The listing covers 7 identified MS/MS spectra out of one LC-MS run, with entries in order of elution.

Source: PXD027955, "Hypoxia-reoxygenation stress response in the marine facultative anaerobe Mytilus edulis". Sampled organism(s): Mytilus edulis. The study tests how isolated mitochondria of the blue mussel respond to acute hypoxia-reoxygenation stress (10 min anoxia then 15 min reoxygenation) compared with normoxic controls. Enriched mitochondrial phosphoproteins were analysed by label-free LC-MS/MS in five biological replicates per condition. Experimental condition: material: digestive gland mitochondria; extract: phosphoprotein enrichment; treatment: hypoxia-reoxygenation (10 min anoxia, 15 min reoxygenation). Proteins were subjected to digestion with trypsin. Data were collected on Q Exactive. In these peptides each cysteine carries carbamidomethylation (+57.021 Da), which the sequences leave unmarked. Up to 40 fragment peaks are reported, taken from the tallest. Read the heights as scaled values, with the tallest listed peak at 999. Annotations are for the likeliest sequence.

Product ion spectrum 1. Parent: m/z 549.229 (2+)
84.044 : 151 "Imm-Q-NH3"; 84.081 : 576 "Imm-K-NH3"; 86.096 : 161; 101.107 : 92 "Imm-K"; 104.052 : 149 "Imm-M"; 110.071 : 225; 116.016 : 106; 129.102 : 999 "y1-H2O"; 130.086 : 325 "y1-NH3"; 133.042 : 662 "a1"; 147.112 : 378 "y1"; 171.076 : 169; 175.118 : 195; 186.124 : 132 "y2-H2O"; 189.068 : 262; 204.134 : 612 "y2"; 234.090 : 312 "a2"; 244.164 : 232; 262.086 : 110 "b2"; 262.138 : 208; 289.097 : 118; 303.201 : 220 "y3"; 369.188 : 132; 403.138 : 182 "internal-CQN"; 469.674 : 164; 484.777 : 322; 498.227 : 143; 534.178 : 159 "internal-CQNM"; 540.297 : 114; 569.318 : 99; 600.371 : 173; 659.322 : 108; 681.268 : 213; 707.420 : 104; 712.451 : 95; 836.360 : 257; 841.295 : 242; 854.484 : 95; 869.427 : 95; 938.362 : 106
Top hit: CTCQNMVGK
Match confidence: 99%
Alternatives: n/a

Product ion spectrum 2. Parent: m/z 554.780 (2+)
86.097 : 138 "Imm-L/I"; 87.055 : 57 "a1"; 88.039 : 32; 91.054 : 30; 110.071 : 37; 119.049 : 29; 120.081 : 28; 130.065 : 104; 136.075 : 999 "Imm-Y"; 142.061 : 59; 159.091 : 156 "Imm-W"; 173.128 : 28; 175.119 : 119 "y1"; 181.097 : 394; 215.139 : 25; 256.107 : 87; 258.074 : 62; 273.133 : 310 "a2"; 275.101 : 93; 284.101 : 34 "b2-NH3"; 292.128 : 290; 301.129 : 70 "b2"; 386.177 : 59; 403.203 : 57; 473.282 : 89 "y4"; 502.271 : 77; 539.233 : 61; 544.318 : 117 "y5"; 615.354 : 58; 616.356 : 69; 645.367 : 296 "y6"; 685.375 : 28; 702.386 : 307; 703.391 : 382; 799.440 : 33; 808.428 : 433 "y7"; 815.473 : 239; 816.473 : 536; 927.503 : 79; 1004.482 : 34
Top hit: NWYTAGQIR
Match confidence: 99%
Alternatives: n/a

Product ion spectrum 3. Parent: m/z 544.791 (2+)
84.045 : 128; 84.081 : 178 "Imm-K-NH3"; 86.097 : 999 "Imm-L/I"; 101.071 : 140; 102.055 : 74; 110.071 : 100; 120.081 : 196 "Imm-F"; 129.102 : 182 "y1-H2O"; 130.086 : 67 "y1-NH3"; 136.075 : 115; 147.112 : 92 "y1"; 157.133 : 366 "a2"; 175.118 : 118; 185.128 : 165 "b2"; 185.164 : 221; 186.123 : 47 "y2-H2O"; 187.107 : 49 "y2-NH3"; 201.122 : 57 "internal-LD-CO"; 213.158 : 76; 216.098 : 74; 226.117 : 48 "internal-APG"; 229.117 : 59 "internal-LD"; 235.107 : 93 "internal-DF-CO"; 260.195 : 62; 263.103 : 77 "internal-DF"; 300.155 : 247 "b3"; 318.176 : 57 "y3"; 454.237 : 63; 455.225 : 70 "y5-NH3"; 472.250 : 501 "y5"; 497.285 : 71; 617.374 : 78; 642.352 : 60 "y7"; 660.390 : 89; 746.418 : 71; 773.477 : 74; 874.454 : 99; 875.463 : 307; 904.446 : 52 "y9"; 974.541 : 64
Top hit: ALDFVAPGNGK
Match confidence: 99%
Alternatives: n/a

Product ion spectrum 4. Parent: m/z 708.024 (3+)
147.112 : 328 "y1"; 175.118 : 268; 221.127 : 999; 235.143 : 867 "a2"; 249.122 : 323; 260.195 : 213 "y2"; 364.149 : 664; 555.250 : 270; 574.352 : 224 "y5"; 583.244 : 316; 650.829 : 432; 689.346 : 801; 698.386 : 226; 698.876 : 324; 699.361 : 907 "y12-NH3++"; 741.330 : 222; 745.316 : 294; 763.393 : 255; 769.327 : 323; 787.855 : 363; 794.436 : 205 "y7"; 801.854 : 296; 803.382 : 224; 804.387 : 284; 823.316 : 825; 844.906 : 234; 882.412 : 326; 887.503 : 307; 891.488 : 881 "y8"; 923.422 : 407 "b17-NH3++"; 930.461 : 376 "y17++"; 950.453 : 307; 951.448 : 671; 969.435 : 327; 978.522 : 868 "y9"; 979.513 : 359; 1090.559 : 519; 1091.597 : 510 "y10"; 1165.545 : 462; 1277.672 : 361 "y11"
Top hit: VYDTATGHWISPGYSQVLK
Match confidence: 99%
Alternatives: n/a

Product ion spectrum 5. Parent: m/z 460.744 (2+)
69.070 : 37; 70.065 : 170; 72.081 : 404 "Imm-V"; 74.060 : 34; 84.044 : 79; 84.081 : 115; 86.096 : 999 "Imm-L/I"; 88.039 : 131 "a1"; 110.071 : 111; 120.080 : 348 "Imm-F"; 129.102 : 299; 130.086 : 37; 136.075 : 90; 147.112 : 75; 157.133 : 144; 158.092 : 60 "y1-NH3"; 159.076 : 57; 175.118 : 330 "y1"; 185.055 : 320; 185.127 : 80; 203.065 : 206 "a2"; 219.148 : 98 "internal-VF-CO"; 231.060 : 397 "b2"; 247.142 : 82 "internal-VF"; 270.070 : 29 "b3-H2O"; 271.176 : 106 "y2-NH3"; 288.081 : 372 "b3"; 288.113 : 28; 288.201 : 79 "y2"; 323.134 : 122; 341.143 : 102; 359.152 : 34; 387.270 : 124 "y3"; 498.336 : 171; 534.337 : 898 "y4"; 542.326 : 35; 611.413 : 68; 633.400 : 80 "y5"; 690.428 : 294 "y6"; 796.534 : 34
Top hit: DDGVFVLR
Match confidence: 99%
Alternatives: n/a

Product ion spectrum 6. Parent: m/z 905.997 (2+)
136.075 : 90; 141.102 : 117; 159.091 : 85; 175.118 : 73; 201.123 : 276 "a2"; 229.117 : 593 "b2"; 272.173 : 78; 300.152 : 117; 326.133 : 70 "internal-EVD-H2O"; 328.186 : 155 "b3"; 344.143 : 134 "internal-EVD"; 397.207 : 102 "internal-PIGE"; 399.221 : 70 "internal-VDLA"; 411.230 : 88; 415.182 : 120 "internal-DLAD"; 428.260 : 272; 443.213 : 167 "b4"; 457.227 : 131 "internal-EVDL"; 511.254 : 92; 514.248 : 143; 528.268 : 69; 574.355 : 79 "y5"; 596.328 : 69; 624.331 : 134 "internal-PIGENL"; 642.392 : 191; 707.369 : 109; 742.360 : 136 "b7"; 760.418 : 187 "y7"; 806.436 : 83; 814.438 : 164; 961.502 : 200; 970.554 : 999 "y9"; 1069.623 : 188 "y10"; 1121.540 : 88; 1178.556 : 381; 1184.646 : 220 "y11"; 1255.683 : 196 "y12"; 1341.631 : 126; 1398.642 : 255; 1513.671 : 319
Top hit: VEVDLADVPIGENLTVK
Match confidence: 99%
Alternatives: n/a
Probable second peptide in the scan: IWDGYGCFGDTLPGVR [z=2] - y1 (175.118); y4 (428.260); y6 (642.392); y8 (814.438); y9 (961.502); y10 (1121.540); y11 (1178.556); y12 (1341.631); y13 (1398.642); y14 (1513.671)

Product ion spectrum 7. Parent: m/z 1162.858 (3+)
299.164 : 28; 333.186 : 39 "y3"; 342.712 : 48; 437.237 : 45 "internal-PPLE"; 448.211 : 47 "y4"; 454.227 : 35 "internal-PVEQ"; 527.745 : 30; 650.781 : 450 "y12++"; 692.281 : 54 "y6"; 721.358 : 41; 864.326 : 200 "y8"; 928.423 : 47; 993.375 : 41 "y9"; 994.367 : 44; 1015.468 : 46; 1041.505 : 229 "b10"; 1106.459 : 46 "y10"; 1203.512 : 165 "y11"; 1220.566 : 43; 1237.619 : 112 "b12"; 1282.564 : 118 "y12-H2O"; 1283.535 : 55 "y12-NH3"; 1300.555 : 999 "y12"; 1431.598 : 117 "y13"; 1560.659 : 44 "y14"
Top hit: LGLGIDEEDVPVEQTTTEEMPPLEGDEDDASR
Match confidence: 90%
Alternatives: n/a